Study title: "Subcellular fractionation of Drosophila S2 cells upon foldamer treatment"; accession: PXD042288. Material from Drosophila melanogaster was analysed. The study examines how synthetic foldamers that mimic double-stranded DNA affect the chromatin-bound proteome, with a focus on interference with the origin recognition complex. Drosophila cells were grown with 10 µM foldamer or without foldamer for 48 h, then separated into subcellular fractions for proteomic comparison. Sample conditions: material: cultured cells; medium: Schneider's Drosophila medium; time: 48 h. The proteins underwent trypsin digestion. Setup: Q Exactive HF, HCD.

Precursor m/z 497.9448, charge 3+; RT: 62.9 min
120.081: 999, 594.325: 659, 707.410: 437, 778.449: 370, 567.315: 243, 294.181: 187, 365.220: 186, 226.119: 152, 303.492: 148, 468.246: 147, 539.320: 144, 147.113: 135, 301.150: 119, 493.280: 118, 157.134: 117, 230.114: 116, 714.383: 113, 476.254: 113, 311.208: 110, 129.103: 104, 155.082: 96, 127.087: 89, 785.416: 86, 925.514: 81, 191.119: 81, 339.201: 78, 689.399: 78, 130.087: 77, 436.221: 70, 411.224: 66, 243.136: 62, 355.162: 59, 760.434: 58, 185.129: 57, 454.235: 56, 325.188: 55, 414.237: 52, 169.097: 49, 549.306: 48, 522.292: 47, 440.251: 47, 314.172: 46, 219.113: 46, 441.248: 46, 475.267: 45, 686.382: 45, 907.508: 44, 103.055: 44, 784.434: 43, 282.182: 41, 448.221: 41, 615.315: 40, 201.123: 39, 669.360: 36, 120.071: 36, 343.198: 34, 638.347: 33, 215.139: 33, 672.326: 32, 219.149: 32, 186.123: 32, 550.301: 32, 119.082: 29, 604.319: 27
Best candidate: GPAIEVFALTQAFK
Reliability: confident, 99%
Modifications: none
Theoretical neutral mass: 1490.8133 Da
Mass error: -0.5 ppm
Intensity explained: 87%
Cleavages seen: 12 of 13
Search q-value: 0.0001
Species: Drosophila melanogaster
Observed mass: 1490.813 Da
Residues whose order the peaks leave open: G1-P2
Annotation: F immonium at 120.08, a2 at 127.09, y1-H2O at 129.10, y1-NH3 at 130.09, y1 at 147.11, b2 at 155.08, internal AI-CO at 157.13, internal PA at 169.10, internal AI at 185.13, internal FA-CO at 191.12, internal LT at 215.14, internal FA at 219.11, b3 at 226.12, internal TQ at 230.11, internal IE at 243.14, internal PAI at 282.18, y2 at 294.18, internal TQA at 301.15, a4 at 311.21, internal AIE at 314.17, internal LTQ-H2O at 325.19, b4 at 339.20, internal LTQ at 343.20, y3 at 365.22, internal PAIE at 411.22, internal ALTQ at 414.24, a5 at 440.25, internal TQAF at 448.22, b5 at 468.25, y4-H2O at 475.27, y4-NH3 at 476.25, y4 at 493.28, a6 at 539.32, b6-H2O at 549.31, b6 at 567.32, y5 at 594.33, y6-H2O at 689.40, y6 at 707.41, b7 at 714.38, y7-H2O at 760.43, y7 at 778.45, b8 at 785.42, y8-H2O at 907.51, y8 at 925.51